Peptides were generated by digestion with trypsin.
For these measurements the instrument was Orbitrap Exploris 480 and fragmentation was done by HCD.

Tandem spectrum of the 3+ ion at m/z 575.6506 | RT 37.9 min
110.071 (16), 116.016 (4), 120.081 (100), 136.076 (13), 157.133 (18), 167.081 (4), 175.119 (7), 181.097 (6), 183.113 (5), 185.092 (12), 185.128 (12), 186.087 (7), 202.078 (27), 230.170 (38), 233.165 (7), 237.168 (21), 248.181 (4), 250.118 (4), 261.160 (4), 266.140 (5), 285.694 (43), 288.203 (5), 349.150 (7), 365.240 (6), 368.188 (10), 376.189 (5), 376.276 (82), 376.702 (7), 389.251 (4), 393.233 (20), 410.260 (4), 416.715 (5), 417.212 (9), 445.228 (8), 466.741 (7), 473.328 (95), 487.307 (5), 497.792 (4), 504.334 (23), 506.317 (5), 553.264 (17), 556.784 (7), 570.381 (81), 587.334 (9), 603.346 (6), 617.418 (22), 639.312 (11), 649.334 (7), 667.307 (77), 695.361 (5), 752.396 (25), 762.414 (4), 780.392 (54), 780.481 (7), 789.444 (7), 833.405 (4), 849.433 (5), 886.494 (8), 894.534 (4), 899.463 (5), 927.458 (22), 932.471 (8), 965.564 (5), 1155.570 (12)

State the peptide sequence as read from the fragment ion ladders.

The precursor sits at m/z 575.6506 with charge 3+, so the neutral mass is 1723.930 Da.

The y series is read from the C-terminus and starts from water plus a proton (19.018):
y1 376.276: +357.258 = K(+229.16)
y2 473.328: +97.052 = P
y3 570.381: +97.053 = P
Delta mass, final y ion to intact peptide (MH+): 1154.56 = a gap of unknown composition

Reading the b ions from the N-terminus, with a proton (1.007) as the start:
b1 393.233: +392.226 = Y with the terminal +229.16
b2 553.264: +160.031 = C(+57.02)
b3 667.307: +114.043 = N
b4 780.392: +113.085 = L/I
b5 927.458: +147.066 = F
b7 1155.570: +228.112 = possibly D + L/I, or E + V, or M + P (order not shown)
Mass difference, last b ion to MH+ minus H2O: 551.36 = a gap of unknown composition

What the steps support is [TMT6plex]-YC[Carbamidomethyl]NLF[228.112]PPK[TMT6plex]; they leave the rest open. Read L as L or I.

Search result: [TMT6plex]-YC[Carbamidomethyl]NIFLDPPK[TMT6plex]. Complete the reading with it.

- LD: calculated 228.111, observed 228.112
Total: 1723.937 Da calculated, 1723.930 Da from the precursor.

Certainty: very high
Ion assignments: 376.276 [y1 +K[TMT6plex]]; 473.328 [y2 +P]; 237.168 [y2^2]; 570.381 [y3 +P]; 285.694 [y3^2]; 393.233 [b1 +[TMT6plex]-Y]; 553.264 [b2 +C[Carbamidomethyl]]; 667.307 [b3 +N]; 780.392 [b4 +I]; 927.458 [b5 +F]; 1155.570 [b7 +LD]; 780.481 [y5-H2O]; 365.240 [a1]; 639.312 [a3]; 752.396 [a4]; 899.463 [a5]; 233.165 [internal-IF-CO]; 261.160 [internal-IF]; 376.189 [internal-FLD]; 120.081 [imm F]; 136.076 [imm Y]; 230.170 [intact tag]